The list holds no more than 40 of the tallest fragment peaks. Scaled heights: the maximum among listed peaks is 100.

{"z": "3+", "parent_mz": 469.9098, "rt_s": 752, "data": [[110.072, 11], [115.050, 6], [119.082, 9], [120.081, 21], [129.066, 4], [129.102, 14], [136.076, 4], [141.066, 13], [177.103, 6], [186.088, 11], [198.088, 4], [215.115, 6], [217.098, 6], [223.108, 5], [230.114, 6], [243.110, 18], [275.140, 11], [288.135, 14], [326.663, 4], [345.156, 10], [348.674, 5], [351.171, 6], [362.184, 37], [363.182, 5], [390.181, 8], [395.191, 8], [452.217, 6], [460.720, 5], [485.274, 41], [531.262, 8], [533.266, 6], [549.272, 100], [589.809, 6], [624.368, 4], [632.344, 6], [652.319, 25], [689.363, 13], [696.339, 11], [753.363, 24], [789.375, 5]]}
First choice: TQIYLHPDQHR - fairly confident
Theoretical neutral mass: 1406.7055 Da | Intensity explained: 15% | Backbone bonds with an ion: 4 of 10 | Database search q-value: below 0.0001 | Precursor neutral mass: 1406.708 Da | Residues whose order the peaks leave open: T1-Q2, Y4-L5, P7-R11
Assignments: 652.319 = y5, 326.663 = y5++, 789.375 = y6, 395.191 = y6++, 533.266 = y8++, 589.809 = y9++, 230.114 = b2, 110.072 = Imm-H, 136.076 = Imm-Y
Likely co-fragmented peptide: GGAGFPTGM(+15.99)K (2+), giving 115.050 = b2, 186.088 = b3, 243.110 = b4, 351.171 = y3, 390.181 = b5, 452.217 = y4, 549.272 = y5, 696.339 = y6, 753.363 = y7

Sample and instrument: The sample originates from Desulfofundulus sp. TPOSR. Sample details: strain: TPOSR (DSM 110707); genome: GCF_011393055.1; material: cells; treatment: lactate (20 mM) as electron donor; time: mid-exponential phase. The peptides result from digestion with trypsin. Spectra from Orbitrap Exploris 480, fragmentation method HCD.